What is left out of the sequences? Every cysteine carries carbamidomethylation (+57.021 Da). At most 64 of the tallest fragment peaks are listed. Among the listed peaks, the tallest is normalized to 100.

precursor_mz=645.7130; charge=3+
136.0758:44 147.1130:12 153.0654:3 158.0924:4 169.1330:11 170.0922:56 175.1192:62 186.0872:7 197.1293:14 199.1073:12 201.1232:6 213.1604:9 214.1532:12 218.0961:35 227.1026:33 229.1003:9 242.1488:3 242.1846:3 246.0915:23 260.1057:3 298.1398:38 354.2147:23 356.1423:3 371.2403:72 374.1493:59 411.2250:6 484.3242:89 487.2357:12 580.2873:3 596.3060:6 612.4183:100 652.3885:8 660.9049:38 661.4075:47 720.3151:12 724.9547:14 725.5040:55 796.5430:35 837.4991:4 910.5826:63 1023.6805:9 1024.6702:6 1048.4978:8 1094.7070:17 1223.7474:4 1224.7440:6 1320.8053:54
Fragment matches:
* 175.1192 = y1+
* 371.2403 = y3+
* 484.3242 = y4+
* 612.4183 = y5+
* 725.5040 = y6+
* 796.5430 = y7+
* 910.5826 = y8+
* 1094.7070 = y10+
* 1223.7474 = y11+
* 1320.8053 = y12+
* 660.9049 = y12++
* 724.9547 = y13++
* 246.0915 = b2+
* 374.1493 = b3+
* 487.2357 = b4+
* 158.0924 = y1-NH3+
* 354.2147 = y3-NH3+
* 652.3885 = y12-NH3++
* 356.1423 = b3-H2O+
* 218.0961 = a2+
* 169.1330 = PV-CO internal
* 186.0872 = NA internal
* 197.1293 = PV internal
* 199.1073 = PE-CO internal
* 214.1532 = QL-CO internal
* 227.1026 = PE internal
* 242.1488 = QL internal
* 242.1846 = LK internal
* 260.1057 = MQ internal
* 298.1398 = PEA internal
* 411.2250 = PEAL internal
* 596.3060 = PEALNA internal
* 661.4075 = y12++ M+1
Ranking:
1. NMQLKPEALNALKLPVR (confident)
Formula: C86H151N25O23S
Backbone bonds with an ion: 13 of 16
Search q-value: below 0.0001

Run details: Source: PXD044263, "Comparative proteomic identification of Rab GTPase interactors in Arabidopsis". Sample source (organism): Arabidopsis thaliana. Sample details: strain: Col-0; material: roots; treatment: naphthyl acetic acid; dose: 5 µM; time: 3 days after treatment (17 days growth); medium: 0.3x Murashige and Skoog, 1% sucrose, liquid; extract: anti-GFP co-immunoprecipitation of crosslinked microsomes. The peptides come from proteins digested with trypsin. Tandem mass spectra were obtained on Q Exactive.